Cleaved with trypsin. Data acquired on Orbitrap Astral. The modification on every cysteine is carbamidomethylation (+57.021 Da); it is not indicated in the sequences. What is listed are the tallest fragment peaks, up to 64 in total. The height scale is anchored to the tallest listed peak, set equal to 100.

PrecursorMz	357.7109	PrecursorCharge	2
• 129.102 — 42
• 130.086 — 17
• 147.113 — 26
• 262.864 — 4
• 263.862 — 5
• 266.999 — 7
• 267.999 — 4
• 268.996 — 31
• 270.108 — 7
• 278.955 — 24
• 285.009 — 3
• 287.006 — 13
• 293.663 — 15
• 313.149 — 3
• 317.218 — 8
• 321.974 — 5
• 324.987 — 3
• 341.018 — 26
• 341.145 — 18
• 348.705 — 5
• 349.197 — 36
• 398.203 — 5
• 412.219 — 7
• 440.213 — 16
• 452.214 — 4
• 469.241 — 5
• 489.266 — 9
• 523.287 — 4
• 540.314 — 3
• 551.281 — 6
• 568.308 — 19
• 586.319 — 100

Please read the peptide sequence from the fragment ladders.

The precursor has m/z 357.7109 and charge 2+, which gives a neutral mass of 713.407 Da.

We read the y series from the C-terminus, starting from water plus a proton (19.018):
y1 147.113: +128.095 = K
y3 317.218: +170.105 = tentatively A + V, or G + L/I, order unknown
y5 489.266: +172.048 = tentatively D + G, order unknown
y6 586.319: +97.053 = P
The gap from the last y ion to the whole peptide (MH+) is 128.10, which corresponds to K

With a proton (1.007) as the starting point, the b ladder from the N-terminus reads:
b ion 398.203: +397.196 = a gap (residues unknown)
b ion 469.241: +71.038 = A
b ion 568.308: +99.067 = V
What is left from the last b ion to MH+ less water: 128.10 = K

Sequence with mass gaps: KP{172.048}AVK.

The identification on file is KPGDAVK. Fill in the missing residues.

GD weighs 172.048, for the gap of 172.048.
Total: 713.407 Da calculated, 713.407 Da from the precursor.

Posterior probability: 95%
Assignments: 586.32 -> y6+, 129.10 -> y1-H2O+, 349.20 -> parent-NH3++, 147.11 -> y1+, 568.31 -> b6+, 341.15 -> int(PGDA), 130.09 -> y1-NH3+, 440.21 -> int(PGDAV), 293.66 -> y6++, 489.27 -> y5+, 317.22 -> y3+, 270.11 -> int(PGD), 551.28 -> b6-NH3+, 348.71 -> parent-H2O++, 469.24 -> b5+, 398.20 -> b4+, 452.21 -> b5-NH3+, 540.31 -> a6+